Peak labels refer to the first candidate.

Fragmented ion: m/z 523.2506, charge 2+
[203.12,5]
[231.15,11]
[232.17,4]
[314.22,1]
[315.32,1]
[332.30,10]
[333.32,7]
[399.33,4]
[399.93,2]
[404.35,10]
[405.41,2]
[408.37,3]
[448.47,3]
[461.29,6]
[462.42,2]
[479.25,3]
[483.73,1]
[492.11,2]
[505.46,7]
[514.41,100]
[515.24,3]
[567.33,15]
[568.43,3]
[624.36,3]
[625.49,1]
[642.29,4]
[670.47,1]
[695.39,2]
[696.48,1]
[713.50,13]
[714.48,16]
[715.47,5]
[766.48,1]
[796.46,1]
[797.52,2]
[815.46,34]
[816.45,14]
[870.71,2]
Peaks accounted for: 514.41 (prec-H2O++) | 815.46 (y7) | 714.48 (y6) | 567.33 (y5) | 816.45 (y7 13C) | 713.50 (b6) | 231.15 (b2) | 332.30 (b3) | 404.35 (y4) | 461.29 (b4-H2O) | 203.12 (a2) | 715.47 (y6 13C) | 399.33 (y7-H2O++) | 642.29 (b5) | 232.17 (y2) | 479.25 (b4) | 408.37 (y7++) | 568.43 (y5 13C) | 624.36 (b5-H2O) | 695.39 (b6-H2O) | 405.41 (y4 13C) | 462.42 (b4-H2O 13C) | 314.22 (b3-H2O) | 625.49 (b5-H2O 13C)
Assignment: TETFYATGR (99%)
PTMs: none | Elemental formula: C46H68N12O16 | Monoisotopic mass: 1044.4876 Da | Error: -0.9 ppm | Share of listed intensity explained: 89% | Bonds covered: 6 of 8 | Residues the ladder does not order: T1-E2, G8-R9

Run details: Organisms in this study: Bathymodiolus thermophilus and Bathymodiolus azoricus. Sample conditions: material: gill tissue. The digest was prepared with trypsin. Fragments were measured at unit resolution, so match them within 0.5 m/z.